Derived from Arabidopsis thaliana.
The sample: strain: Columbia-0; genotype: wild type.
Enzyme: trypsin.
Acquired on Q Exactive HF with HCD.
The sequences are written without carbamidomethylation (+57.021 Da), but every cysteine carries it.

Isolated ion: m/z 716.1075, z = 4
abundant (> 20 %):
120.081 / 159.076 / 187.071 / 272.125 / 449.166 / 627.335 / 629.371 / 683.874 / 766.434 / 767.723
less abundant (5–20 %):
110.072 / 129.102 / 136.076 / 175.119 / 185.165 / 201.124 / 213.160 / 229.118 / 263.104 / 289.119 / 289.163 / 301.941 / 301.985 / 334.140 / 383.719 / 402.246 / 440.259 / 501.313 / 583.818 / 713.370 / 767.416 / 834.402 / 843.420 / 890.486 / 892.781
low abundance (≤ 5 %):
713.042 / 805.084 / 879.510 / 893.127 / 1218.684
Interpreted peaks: 175.119 (y1 +R) | 289.163 (y2 +N) | 402.246 (y3 +L) | 501.313 (y4 +V) | 629.371 (y5 +Q) | 766.434 (y6 +H) | 383.719 (y6²⁺) | 879.510 (y7 +L) | 440.259 (y7²⁺) | 583.818 (y10²⁺ +ASE) | 627.335 (y11²⁺ +S) | 683.874 (y12²⁺ +I) | 713.042 (y19³⁺) | 805.084 (y21³⁺ +LY) | 843.420 (y22³⁺ +D) | 187.071 (b2 +DA) | 334.140 (b3 +F) | 449.166 (b4 +D) | 159.076 (a2) | 185.165 (int(VL-CO)) | 201.124 (int(IS)) | 213.160 (int(VL)) | 229.118 (int(DL)) | 263.104 (int(FD)) | 110.072 (imm H) | 120.081 (imm F) | 136.076 (imm Y)
Peptide call: DAFDLYDQDKNGLISASELHQVLNR
Confidence: near certain, 99%
Close rivals: none
Calculated mass: 2860.3992 Da
Mass error: +0.6 ppm
Share of listed intensity explained: 78%
Bond coverage: 14 of 24
From protein: Probable calcium-binding protein CML27 (CML27, Q9LE22)
Residues: 95-119